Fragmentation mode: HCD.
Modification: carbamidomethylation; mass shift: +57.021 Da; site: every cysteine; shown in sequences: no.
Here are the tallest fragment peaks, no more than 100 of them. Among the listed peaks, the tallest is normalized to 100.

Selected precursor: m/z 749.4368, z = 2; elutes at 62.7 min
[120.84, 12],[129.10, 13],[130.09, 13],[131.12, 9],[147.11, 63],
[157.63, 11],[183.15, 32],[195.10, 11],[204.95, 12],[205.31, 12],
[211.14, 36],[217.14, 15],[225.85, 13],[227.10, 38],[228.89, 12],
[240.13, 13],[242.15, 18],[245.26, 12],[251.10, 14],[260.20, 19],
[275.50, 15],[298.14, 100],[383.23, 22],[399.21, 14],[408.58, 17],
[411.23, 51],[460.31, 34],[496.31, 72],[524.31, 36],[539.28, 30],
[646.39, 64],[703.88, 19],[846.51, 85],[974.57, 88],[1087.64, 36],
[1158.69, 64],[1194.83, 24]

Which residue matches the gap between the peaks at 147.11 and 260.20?
Delta = 113.09; match: leucine or isoleucine (L/I) (residue mass 113.08).

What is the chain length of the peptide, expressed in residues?
Residues: 13.

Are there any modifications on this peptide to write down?
No, there is none to report.

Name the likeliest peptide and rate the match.
LPEALQSLWSLLK (99%)

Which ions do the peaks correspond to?
y1-H2O at 129.10, y1-NH3 at 130.09, y1 at 147.11, a2 at 183.15, b2 at 211.14, int(PE) at 227.10, int(LQ) at 242.15, y2 at 260.20, int(PEA) at 298.14, a4 at 383.23, b4 at 411.23, y4 at 460.31, a5 at 496.31, b5 at 524.31, int(PEALQ) at 539.28, y5 at 646.39, y7 at 846.51, y8 at 974.57, y9 at 1087.64, y10 at 1158.69

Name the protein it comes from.
ADP-ribosylation factor-like protein 11 (ARL11, Q969Q4), residues 162 to 174.

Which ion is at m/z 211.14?
Ion: b2. m/z: 211.14. Corresponds to the first 2 residues (LP), charge 1+.